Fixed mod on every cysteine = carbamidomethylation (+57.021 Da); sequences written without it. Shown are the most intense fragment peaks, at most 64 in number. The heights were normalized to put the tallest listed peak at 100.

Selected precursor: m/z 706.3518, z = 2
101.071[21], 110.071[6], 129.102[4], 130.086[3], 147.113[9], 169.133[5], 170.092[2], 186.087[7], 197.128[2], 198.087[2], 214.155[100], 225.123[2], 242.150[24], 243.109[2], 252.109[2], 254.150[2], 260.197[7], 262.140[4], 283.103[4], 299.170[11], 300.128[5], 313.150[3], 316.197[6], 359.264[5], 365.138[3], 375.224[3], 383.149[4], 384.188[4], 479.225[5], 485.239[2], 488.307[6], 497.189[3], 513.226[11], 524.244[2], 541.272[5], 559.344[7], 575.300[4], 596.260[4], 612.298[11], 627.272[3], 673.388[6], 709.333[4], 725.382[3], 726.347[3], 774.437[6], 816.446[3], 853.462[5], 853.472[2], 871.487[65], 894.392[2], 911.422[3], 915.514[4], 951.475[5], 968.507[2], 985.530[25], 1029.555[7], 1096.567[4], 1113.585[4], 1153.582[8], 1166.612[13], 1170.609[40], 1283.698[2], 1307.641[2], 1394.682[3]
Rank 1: NMHNVLQAELDK
Posterior probability: 90%
Modifications: none; Molecular formula: C59H98N18O20S; Precursor error: -2.5 ppm; Order taken from the database: N1-M2, L6-Q7, A8-E9
Peak annotations:
mz,ion
147.11,y1+
262.14,y2+
375.22,y3+
575.30,y5+
816.45,y7+
915.51,y8+
1029.56,y9+
1166.61,y10+
383.15,b3+
497.19,b4+
596.26,b5+
129.10,y1-H2O+
130.09,y1-NH3+
365.14,b3-H2O+
101.07,Q immonium
110.07,H immonium

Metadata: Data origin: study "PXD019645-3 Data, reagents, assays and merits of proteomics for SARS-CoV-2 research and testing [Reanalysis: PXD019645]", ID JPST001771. Sample details: material: cells. The digestion used trypsin. Recorded on Orbitrap Fusion Lumos.